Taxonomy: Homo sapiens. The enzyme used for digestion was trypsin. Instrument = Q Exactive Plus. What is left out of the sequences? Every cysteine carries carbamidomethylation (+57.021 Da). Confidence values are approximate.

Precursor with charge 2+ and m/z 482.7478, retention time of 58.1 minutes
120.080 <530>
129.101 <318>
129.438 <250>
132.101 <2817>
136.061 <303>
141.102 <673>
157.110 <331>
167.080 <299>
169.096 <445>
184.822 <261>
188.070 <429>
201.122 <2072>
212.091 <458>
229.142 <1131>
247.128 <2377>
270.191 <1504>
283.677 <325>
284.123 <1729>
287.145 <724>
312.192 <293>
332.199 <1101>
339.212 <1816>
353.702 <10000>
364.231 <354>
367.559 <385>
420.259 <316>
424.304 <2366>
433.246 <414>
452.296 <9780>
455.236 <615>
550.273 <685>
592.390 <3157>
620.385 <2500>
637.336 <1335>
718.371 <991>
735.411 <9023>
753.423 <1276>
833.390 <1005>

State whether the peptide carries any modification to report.
Yes, it carries phosphorylation on S3.

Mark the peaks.
y1 (132.101), internal PA-CO (141.102), internal PA (169.096), y2 (247.128), b2 (270.191), internal PAD (284.123), b3-H3PO4 (339.212), b4-H3PO4 (452.296), b4 (550.273), b6-H3PO4 (620.385), b7-H3PO4 (735.411), b7 (833.390)

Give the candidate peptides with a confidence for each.
RLS(ph)LPADI (very high, 99%)

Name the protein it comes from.
Cyclin-dependent kinase 16 (CDK16, Q00536), residues 117 to 124 (other genes whose proteins hold it: 1).

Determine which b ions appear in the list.
b2, b4 and b7.

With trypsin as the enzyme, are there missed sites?
Cleavage did not occur after R1; the total is 1.